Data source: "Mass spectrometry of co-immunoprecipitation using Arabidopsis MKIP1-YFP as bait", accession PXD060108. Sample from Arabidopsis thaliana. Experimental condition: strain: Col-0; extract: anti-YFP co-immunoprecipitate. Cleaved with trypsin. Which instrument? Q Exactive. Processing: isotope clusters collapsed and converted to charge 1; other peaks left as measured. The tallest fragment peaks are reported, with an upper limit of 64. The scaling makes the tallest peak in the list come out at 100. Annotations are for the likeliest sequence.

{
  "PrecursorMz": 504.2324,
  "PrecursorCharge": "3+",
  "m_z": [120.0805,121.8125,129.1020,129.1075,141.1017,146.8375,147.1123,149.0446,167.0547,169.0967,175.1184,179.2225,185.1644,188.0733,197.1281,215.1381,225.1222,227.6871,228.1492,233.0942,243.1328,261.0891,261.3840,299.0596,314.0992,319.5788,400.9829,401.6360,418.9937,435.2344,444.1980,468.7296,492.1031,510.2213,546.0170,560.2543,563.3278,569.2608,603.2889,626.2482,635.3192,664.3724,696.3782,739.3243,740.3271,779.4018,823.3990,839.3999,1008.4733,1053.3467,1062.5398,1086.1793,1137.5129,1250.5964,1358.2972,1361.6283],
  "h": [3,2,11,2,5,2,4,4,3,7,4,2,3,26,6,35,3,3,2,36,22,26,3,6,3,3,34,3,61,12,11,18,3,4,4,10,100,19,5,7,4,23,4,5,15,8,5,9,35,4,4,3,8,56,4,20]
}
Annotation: y1-H2O = 129.1020, y1 = 147.1123, internal EL-CO = 215.1381, internal EL-H2O = 225.1222, a2 = 233.0942, internal EL = 243.1328, b2 = 261.0891, y9-H2O²⁺ = 560.2543, y4 = 563.3278, y9²⁺ = 569.2608, y5 = 664.3724, y6 = 779.4018, y8 = 1008.4733, y9 = 1137.5129, y10 = 1250.5964, y11-H2O = 1361.6283
Best match: MELEDNDTPYRK
ID confidence: 99%
Mods: none | Calculated monoisotopic mass: 1509.6770 Da | Precursor mass error: -1.0 ppm | Explained intensity: 58% | Neutral mass: 1509.675 Da